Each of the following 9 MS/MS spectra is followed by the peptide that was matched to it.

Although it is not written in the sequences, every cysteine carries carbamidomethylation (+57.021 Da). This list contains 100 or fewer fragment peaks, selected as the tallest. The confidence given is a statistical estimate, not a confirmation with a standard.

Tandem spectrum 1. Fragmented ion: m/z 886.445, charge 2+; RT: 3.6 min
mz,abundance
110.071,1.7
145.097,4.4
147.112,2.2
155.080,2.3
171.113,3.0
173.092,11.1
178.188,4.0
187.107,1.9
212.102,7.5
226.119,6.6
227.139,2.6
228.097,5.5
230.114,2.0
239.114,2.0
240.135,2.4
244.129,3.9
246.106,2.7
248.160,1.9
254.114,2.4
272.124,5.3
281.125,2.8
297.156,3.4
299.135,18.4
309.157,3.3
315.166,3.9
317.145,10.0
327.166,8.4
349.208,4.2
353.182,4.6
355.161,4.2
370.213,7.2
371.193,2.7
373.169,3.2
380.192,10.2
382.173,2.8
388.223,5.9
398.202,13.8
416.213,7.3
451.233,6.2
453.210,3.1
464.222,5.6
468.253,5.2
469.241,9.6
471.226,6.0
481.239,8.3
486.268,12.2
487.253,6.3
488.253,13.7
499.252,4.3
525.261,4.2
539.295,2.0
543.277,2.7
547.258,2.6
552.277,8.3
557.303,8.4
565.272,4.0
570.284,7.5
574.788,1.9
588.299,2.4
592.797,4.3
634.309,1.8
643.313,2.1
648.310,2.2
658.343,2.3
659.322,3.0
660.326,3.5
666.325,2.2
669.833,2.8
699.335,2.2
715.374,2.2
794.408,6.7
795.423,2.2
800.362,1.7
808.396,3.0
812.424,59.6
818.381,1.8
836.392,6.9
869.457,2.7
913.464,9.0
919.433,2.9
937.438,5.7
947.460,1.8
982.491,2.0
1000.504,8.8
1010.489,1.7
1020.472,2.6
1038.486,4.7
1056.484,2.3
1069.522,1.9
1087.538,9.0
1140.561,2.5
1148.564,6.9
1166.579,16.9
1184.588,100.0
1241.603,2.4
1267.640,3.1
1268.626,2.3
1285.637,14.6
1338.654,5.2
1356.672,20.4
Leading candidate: ATGSVATPSSTPGTAHTTK
Estimated confidence: 99%
Matched peaks:
110.07: immonium H
145.10: a(2)+
147.11: y(1)+
155.08: b(2)-H2O+
171.11: internal VA
173.09: b(2)+
187.11: internal SV
212.10: b(3)-H2O+
226.12: internal GSV-H2O
228.10: internal TGS-H2O
230.11: b(3)+
239.11: internal HT
244.13: internal GSV
246.11: internal TGS
248.16: y(2)+
254.11: internal PSS-H2O
272.12: internal PSS
299.14: b(4)-H2O+
315.17: internal GSVA
317.15: b(4)+
327.17: internal PGTA
349.21: y(3)+
373.17: internal TPSS
398.20: b(5)-H2O+
416.21: b(5)+
464.22: internal PGTAH
468.25: y(4)-H2O+
469.24: b(6)-H2O+
486.27: y(4)+
487.25: b(6)+
539.30: y(5)-H2O+
557.30: y(5)+
565.27: internal PGTAHT
570.28: b(7)-H2O+
588.30: b(7)+
592.80: y(12)++
669.83: y(14)-H2O++
715.37: y(7)+
794.41: y(8)-H2O+
812.42: y(8)+
982.49: y(10)-H2O+
1000.50: y(10)+
1069.52: y(11)-H2O+
1087.54: y(11)+
1166.58: y(12)-H2O+
1184.59: y(12)+
1285.64: y(13)+
1338.65: y(14)-H2O+
1356.67: y(14)+

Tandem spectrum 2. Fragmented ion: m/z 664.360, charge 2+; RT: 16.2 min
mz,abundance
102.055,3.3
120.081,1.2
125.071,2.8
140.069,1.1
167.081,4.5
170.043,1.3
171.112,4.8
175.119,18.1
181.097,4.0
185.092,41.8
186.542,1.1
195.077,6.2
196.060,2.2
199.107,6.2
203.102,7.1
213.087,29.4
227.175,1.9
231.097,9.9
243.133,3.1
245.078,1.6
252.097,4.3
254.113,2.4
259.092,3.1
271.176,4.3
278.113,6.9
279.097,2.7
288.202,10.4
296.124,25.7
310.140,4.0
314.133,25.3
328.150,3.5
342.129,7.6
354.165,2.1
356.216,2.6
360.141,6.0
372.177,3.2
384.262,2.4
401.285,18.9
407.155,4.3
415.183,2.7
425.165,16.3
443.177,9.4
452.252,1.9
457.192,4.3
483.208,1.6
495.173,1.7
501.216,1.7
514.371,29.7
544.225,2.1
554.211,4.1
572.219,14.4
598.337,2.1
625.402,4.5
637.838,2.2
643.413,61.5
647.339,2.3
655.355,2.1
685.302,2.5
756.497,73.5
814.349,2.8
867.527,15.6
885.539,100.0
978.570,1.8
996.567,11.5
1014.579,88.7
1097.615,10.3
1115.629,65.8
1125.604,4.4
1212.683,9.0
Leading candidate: DPTEEIEILLR
Estimated confidence: 99%
Matched peaks:
102.06: immonium E
171.11: internal PT-CO
175.12: y(1)+
181.10: internal PT-H2O
185.09: a(2)+
195.08: b(2)-H2O+
199.11: internal PT
203.10: internal TE-CO
213.09: b(2)+
227.18: internal IL
231.10: internal TE
243.13: internal EI
259.09: internal EE
271.18: y(2)-NH3+
288.20: y(2)+
296.12: b(3)-H2O+
310.14: internal PTE-H2O
314.13: b(3)+
328.15: internal PTE
342.13: internal TEE-H2O
354.17: internal EEI-H2O
356.22: internal IEI
360.14: internal TEE
372.18: internal EEI
384.26: y(3)-NH3+
401.29: y(3)+
415.18: a(4)+
425.17: b(4)-H2O+
443.18: b(4)+
457.19: internal PTEE
501.22: internal EEIE
514.37: y(4)+
544.23: a(5)+
554.21: b(5)-H2O+
572.22: b(5)+
598.34: y(10)-NH3++
625.40: y(5)-H2O+
643.41: y(5)+
655.36: prec-H2O++
685.30: b(6)+
756.50: y(6)+
814.35: b(7)+
867.53: y(7)-H2O+
885.54: y(7)+
996.57: y(8)-H2O+
1014.58: y(8)+
1097.62: y(9)-H2O+
1115.63: y(9)+
1212.68: y(10)+

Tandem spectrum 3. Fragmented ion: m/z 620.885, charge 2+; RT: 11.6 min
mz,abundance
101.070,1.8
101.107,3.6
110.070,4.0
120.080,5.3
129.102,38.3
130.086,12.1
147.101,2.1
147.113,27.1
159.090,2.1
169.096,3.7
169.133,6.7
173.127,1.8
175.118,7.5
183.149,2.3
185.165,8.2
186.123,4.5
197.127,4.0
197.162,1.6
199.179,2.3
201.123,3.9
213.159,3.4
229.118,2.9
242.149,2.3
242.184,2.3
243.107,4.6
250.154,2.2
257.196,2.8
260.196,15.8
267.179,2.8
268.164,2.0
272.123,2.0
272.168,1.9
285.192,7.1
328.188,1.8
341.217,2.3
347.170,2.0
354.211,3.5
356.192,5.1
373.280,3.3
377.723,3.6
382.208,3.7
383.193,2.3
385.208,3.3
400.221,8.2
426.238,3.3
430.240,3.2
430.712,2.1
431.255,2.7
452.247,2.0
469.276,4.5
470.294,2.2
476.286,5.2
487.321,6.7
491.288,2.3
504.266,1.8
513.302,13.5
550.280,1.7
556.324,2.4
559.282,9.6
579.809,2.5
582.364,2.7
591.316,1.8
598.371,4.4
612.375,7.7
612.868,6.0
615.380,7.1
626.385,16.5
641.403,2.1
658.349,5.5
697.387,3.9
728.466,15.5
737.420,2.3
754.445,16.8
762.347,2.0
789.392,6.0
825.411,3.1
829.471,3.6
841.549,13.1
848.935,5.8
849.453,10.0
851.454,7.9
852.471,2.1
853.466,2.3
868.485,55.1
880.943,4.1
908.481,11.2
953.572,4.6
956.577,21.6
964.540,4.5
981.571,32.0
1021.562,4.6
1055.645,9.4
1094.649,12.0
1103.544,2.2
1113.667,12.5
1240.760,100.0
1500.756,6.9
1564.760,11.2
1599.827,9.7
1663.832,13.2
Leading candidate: KGVDLLQNLIK
Estimated confidence: 99%
Matched peaks:
101.07: immonium Q
101.11: a(1)+
129.10: y(1)-H2O+
130.09: y(1)-NH3+
147.11: y(1)+
169.10: b(2)-NH3+
186.12: b(2)+
201.12: internal DL-CO
229.12: internal DL
242.15: internal LQ
242.18: y(2)-H2O+
243.11: internal QN
257.20: a(3)+
260.20: y(2)+
267.18: b(3)-H2O+
268.16: b(3)-NH3+
272.12: internal GVD
285.19: b(3)+
328.19: internal VDL
341.22: internal NLI
356.19: internal LQN
373.28: y(3)+
377.72: b(7)++
382.21: b(4)-H2O+
383.19: b(4)-NH3+
385.21: internal GVDL
400.22: b(4)+
426.24: b(8)-NH3++
469.28: internal LLQN
470.29: y(4)-NH3+
487.32: y(4)+
491.29: b(9)++
513.30: b(5)+
612.38: prec-NH3++
615.38: y(5)+
626.39: b(6)+
728.47: y(6)+
737.42: b(7)-NH3+
754.45: b(7)+
841.55: y(7)+
851.45: b(8)-NH3+
868.49: b(8)+
953.57: a(9)+
956.58: y(8)+
964.54: b(9)-NH3+
981.57: b(9)+
1055.65: y(9)+
1094.65: b(10)+
1240.76: prec+

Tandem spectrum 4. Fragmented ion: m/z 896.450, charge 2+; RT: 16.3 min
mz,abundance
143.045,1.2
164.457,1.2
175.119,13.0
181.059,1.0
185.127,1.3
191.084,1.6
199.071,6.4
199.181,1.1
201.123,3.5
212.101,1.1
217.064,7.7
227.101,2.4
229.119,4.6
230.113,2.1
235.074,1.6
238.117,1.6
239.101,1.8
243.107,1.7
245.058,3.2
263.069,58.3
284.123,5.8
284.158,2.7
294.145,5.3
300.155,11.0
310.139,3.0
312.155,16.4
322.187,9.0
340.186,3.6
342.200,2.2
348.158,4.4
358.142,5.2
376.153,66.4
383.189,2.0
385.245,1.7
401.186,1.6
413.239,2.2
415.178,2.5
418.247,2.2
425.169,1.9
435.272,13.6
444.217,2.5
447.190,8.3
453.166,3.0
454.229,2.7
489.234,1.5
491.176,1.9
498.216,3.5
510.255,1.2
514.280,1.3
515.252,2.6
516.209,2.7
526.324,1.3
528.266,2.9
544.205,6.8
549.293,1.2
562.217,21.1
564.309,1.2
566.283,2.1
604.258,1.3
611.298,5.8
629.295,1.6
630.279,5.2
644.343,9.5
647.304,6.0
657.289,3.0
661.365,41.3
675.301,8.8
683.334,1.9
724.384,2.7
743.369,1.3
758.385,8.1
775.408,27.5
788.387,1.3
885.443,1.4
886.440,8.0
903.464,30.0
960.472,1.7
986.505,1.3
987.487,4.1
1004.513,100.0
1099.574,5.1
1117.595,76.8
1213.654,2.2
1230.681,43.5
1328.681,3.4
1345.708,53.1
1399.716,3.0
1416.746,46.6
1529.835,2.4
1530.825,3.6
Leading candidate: M(+15.99)DLADLLTQNPELFR
Estimated confidence: 99%
Matched peaks:
175.12: y(1)+
185.13: internal LA
199.07: b(2)-CH4SO+
201.12: internal DL-CO
212.10: internal NP
227.10: internal PE
229.12: internal DL
230.11: internal TQ
235.07: a(2)+
243.11: internal QN
245.06: b(2)-H2O+
263.07: b(2)+
300.16: internal DLA
312.16: b(3)-CH4SO+
322.19: y(2)+
340.19: internal PEL
342.20: internal DLL
348.16: a(3)+
358.14: b(3)-H2O+
376.15: b(3)+
383.19: b(4)-CH4SO+
413.24: internal LADL
418.25: y(3)-NH3+
435.27: y(3)+
447.19: b(4)+
454.23: internal NPEL
498.22: b(5)-CH4SO+
544.21: b(5)-H2O+
562.22: b(5)+
564.31: y(4)+
611.30: b(6)-CH4SO+
644.34: y(5)-NH3+
647.30: a(6)+
657.29: b(6)-H2O+
661.37: y(5)+
675.30: b(6)+
724.38: b(7)-CH4SO+
758.39: y(6)-NH3+
775.41: y(6)+
788.39: b(7)+
886.44: y(7)-NH3+
903.46: y(7)+
986.51: y(8)-H2O+
987.49: y(8)-NH3+
1004.51: y(8)+
1117.60: y(9)+
1213.65: y(10)-NH3+
1230.68: y(10)+
1328.68: y(11)-NH3+
1345.71: y(11)+
1399.72: y(12)-NH3+
1416.75: y(12)+
1529.84: y(13)+

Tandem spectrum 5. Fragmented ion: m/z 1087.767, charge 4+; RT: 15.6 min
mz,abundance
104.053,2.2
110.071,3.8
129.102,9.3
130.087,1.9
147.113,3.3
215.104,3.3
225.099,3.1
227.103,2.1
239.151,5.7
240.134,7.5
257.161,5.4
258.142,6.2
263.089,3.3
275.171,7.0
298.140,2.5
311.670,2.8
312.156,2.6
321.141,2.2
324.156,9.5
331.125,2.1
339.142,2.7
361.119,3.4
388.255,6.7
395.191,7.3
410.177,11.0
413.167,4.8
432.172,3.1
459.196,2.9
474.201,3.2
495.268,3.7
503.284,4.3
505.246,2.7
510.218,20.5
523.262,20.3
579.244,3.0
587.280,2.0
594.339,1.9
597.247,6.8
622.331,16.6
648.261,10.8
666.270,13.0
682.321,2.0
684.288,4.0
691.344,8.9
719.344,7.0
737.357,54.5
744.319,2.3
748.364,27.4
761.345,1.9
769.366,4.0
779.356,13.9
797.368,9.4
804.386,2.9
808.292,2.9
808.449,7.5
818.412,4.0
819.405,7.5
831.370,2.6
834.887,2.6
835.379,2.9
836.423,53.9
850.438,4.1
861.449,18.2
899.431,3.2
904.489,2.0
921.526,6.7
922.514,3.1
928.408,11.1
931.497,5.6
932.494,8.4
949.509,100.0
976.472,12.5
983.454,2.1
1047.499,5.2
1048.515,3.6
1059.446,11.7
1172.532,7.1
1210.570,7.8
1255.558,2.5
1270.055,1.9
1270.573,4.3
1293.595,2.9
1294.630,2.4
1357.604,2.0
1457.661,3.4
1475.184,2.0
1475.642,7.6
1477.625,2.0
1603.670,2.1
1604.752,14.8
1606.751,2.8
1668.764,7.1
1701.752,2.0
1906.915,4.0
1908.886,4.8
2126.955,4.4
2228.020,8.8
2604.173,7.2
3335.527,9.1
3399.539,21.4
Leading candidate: HSNALVDVLPPEADSSIMMLTSDQKPDVM(+15.99)YADIGGMDIQK
Estimated confidence: 99%
Matched peaks:
104.05: immonium M
110.07: immonium H
129.10: y(1)-H2O+
130.09: y(1)-NH3+
147.11: y(1)+
215.10: internal VD
225.10: b(2)+
227.10: internal PE
257.16: y(2)-H2O+
258.14: y(2)-NH3+
263.09: internal MM
275.17: y(2)+
298.14: internal PEA
311.67: b(6)++
312.16: internal PDV
324.16: internal PPE
331.13: internal SDQ
339.14: b(3)+
361.12: internal GGMD
388.26: y(3)+
395.19: internal PPEA
410.18: b(4)+
413.17: internal PEAD
432.17: internal TSDQ
495.27: a(5)+
503.28: y(4)+
505.25: b(5)-H2O+
510.22: internal PPEAD
523.26: b(5)+
594.34: a(6)+
597.25: internal PPEADS
622.33: b(6)+
691.34: y(6)+
719.34: b(7)-H2O+
737.36: b(7)+
748.36: y(7)+
818.41: b(8)-H2O+
819.41: b(8)-NH3+
834.89: y(15)++
836.42: b(8)+
861.45: y(8)+
931.50: b(9)-H2O+
932.49: b(9)-NH3+
949.51: b(9)+
976.47: y(9)+
1047.50: y(10)+
1210.57: y(11)+
1293.60: y(23)-NH3++
1357.60: y(12)+
1604.75: y(15)-CH4SO+
1668.76: y(15)+
1906.92: y(17)-H2O+
2126.96: y(19)+
2228.02: y(20)+
3335.53: y(31)-CH4SO+
3399.54: y(31)+

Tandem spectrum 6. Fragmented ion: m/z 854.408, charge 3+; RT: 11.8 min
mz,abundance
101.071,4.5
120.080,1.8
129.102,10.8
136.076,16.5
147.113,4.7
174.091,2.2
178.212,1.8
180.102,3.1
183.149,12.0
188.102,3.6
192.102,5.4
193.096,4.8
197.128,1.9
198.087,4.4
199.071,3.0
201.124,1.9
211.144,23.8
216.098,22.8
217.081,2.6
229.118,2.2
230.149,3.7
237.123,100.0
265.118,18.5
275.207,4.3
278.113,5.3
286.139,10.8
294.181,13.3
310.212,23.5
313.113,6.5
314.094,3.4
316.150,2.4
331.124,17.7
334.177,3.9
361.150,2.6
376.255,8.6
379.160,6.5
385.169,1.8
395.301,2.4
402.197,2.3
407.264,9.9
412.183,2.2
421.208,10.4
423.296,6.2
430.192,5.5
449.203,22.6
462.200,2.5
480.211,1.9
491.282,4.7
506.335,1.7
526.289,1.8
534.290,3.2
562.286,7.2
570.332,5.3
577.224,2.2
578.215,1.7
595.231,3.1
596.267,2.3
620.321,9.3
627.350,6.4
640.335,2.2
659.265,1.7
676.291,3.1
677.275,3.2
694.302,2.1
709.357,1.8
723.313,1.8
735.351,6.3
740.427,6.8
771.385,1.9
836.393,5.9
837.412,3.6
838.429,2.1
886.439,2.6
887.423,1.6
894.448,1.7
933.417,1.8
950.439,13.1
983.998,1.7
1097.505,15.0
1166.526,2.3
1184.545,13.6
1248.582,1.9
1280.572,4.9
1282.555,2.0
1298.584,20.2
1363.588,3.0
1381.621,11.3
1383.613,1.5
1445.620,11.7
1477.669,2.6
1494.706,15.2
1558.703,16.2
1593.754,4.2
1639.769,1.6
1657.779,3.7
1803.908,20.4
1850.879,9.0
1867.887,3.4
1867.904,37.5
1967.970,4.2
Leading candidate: TYNTDVPLVLM(+15.99)NSFNTDEDTKK
Estimated confidence: 99%
Matched peaks:
120.08: immonium F
129.10: y(1)-H2O+
136.08: immonium Y
147.11: y(1)+
183.15: internal PL-CO
188.10: internal NT-CO
197.13: internal VP
198.09: internal NT-H2O
199.07: internal TD-H2O
211.14: internal PL
216.10: internal NT
217.08: internal TD
230.15: internal TK
237.12: a(2)+
265.12: b(2)+
275.21: y(2)+
278.11: internal YN
310.21: internal VPL
313.11: internal NTD-H2O
316.15: internal TDV
331.12: internal NTD
361.15: b(3)-H2O+
376.26: y(3)+
379.16: b(3)+
423.30: internal PLVL
430.19: internal NTDV
462.20: b(4)-H2O+
480.21: b(4)+
491.28: y(4)+
570.33: internal PLVLM(+15.99)
577.22: b(5)-H2O+
595.23: b(5)+
620.32: y(5)+
676.29: b(6)-H2O+
677.28: b(6)-NH3+
694.30: b(6)+
723.31: y(12)++
735.35: y(6)+
836.39: y(7)+
933.42: y(8)-NH3+
950.44: y(8)+
984.00: y(17)++
1097.51: y(9)+
1166.53: y(10)-H2O+
1184.55: y(10)+
1280.57: y(11)-H2O+
1298.58: y(11)+
1381.62: y(12)-CH4SO+
1445.62: y(12)+
1494.71: y(13)-CH4SO+
1558.70: y(13)+
1593.75: b(14)-H2O+
1639.77: y(14)-H2O+
1657.78: y(14)+
1803.91: y(16)-CH4SO+
1850.88: y(16)-NH3+
1867.90: y(16)+

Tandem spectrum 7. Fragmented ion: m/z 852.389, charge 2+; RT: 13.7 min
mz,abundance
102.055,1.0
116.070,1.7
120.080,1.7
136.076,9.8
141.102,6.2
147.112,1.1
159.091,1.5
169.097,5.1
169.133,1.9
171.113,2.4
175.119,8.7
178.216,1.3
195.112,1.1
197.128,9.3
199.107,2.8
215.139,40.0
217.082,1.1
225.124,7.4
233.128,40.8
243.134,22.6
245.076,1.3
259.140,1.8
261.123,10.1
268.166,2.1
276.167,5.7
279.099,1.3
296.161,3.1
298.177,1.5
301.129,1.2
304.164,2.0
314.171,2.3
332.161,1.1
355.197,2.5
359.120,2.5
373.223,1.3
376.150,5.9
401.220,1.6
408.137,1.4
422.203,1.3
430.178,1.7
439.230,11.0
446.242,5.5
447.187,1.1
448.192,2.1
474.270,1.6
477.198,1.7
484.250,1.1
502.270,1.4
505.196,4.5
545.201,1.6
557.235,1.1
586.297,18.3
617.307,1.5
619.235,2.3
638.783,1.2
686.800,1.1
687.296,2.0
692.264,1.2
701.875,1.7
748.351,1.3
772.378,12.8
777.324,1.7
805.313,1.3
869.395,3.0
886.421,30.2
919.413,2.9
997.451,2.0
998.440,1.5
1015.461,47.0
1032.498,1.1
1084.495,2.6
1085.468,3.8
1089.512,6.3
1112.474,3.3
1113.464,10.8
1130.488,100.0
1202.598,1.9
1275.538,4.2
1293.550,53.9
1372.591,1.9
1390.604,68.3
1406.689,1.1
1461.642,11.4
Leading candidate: ELAPYDENWFYTR
Estimated confidence: 99%
Matched peaks:
102.06: a(1)+
120.08: immonium F
136.08: immonium Y
141.10: internal AP-CO
159.09: immonium W
169.10: internal AP
175.12: y(1)+
215.14: a(2)+
217.08: internal DE-CO
225.12: b(2)-H2O+
233.13: internal PY-CO
243.13: b(2)+
245.08: internal DE
259.14: y(2)-NH3+
261.12: internal PY
276.17: y(2)+
279.10: internal YD
296.16: b(3)-H2O+
301.13: internal NW
314.17: b(3)+
332.16: internal APY
359.12: internal DEN
376.15: internal PYD
408.14: internal YDE
422.20: y(3)-NH3+
439.23: y(3)+
447.19: internal APYD
505.20: internal PYDE
545.20: internal DENW
557.24: y(8)-NH3++
586.30: y(4)+
619.24: internal PYDEN
686.80: y(10)-H2O++
687.30: y(10)-NH3++
772.38: y(5)+
805.31: internal PYDENW
869.40: y(6)-NH3+
886.42: y(6)+
997.45: y(7)-H2O+
998.44: y(7)-NH3+
1015.46: y(7)+
1112.47: y(8)-H2O+
1113.46: y(8)-NH3+
1130.49: y(8)+
1275.54: y(9)-H2O+
1293.55: y(9)+
1372.59: y(10)-H2O+
1390.60: y(10)+
1461.64: y(11)+
Further peaks fit a co-eluting peptide: TPVGFIGLGNMGNPMAK, charge 2, m/z 852.43; its peaks: y(1)+ 147.11, b(2)+ 199.11, b(3)+ 298.18, b(4)+ 355.20, y(4)+ 446.24, y(6)+ 617.31, y(7)+ 748.35, y(9)+ 919.41, y(10)+ 1032.50, y(11)+ 1089.51, y(12)+ 1202.60, y(14)+ 1406.69

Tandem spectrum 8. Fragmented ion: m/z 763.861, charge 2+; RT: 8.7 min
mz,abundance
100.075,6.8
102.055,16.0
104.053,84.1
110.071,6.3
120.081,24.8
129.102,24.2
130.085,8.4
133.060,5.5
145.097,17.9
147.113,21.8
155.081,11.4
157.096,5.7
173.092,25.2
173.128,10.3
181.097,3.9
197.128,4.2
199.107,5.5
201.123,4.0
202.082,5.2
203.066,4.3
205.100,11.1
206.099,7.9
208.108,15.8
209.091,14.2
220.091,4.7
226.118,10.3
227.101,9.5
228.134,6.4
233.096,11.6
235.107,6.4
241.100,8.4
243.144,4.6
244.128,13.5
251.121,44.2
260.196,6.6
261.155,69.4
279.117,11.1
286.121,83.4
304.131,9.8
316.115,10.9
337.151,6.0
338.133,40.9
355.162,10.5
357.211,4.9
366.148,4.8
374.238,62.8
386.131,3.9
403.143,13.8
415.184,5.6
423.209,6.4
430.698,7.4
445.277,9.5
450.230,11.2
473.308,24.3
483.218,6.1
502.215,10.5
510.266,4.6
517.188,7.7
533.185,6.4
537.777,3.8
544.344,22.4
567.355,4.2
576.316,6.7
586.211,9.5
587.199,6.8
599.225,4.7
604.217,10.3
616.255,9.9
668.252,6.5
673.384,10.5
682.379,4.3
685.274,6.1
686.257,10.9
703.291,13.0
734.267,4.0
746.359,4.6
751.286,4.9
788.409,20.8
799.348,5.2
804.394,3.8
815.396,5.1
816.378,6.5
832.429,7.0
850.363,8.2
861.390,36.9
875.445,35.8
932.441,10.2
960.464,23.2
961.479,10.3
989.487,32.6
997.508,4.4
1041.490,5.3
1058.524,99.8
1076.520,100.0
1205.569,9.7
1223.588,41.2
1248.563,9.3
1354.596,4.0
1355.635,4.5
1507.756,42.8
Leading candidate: ATMFSNSDEAVINK
Estimated confidence: 99%
Matched peaks:
102.06: immonium E
104.05: immonium M
120.08: immonium F
129.10: y(1)-H2O+
130.09: y(1)-NH3+
145.10: a(2)+
147.11: y(1)+
155.08: b(2)-H2O+
173.09: b(2)+
202.08: internal SN
203.07: internal SD
205.10: internal TM-CO
228.13: internal IN
233.10: internal TM
235.11: internal FS
243.14: y(2)-H2O+
244.13: y(2)-NH3+
251.12: internal MF-CO
261.16: y(2)+
279.12: internal MF
286.12: b(3)-H2O+
304.13: b(3)+
316.12: internal DEA
357.21: y(3)-NH3+
366.15: internal MFS
374.24: y(3)+
403.14: internal SDEA
415.18: internal DEAV
473.31: y(4)+
544.34: y(5)+
673.38: y(6)+
788.41: y(7)+
875.45: y(8)+
989.49: y(9)+
1076.52: y(10)+
1205.57: y(11)-H2O+
1223.59: y(11)+
1248.56: b(12)-H2O+

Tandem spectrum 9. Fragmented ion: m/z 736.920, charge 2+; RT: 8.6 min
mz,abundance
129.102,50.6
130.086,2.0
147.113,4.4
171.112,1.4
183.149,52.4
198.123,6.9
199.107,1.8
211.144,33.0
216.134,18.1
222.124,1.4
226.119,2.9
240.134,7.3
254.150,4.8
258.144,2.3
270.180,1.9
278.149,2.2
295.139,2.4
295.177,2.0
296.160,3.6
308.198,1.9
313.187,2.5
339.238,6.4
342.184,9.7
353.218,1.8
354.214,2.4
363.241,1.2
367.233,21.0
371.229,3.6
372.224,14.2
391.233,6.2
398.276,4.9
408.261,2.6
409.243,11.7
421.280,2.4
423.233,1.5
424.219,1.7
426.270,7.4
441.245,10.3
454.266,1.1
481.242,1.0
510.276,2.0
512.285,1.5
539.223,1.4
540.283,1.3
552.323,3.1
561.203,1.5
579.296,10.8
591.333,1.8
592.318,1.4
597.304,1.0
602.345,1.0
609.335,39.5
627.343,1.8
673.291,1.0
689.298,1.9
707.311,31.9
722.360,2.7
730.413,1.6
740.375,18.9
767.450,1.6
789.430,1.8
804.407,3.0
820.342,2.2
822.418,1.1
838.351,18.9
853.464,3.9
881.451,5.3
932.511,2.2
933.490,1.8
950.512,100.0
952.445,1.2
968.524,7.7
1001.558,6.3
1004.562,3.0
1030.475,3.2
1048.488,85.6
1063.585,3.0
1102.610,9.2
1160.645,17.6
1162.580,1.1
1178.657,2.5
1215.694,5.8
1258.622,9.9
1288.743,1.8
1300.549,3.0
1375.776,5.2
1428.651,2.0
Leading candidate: EKLTGTIQNDILK
Estimated confidence: 90%
Matched peaks:
129.10: y(1)-H2O+
130.09: y(1)-NH3+
147.11: y(1)+
240.13: b(2)-H2O+
258.14: b(2)+
353.22: b(3)-H2O+
371.23: b(3)+
372.22: b(7)++
454.27: b(4)-H2O+
602.35: y(5)+
730.41: y(6)+
853.46: b(8)-H2O+
968.52: b(9)-NH3+
1001.56: y(9)+
1102.61: y(10)+
1215.69: y(11)+

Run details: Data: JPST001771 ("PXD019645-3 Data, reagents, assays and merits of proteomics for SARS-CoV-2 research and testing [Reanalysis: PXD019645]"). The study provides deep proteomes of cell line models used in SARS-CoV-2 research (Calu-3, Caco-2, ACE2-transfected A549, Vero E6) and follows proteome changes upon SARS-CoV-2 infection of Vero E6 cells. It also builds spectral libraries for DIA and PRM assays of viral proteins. Protease: trypsin. Instrument of acquisition: Orbitrap Fusion Lumos.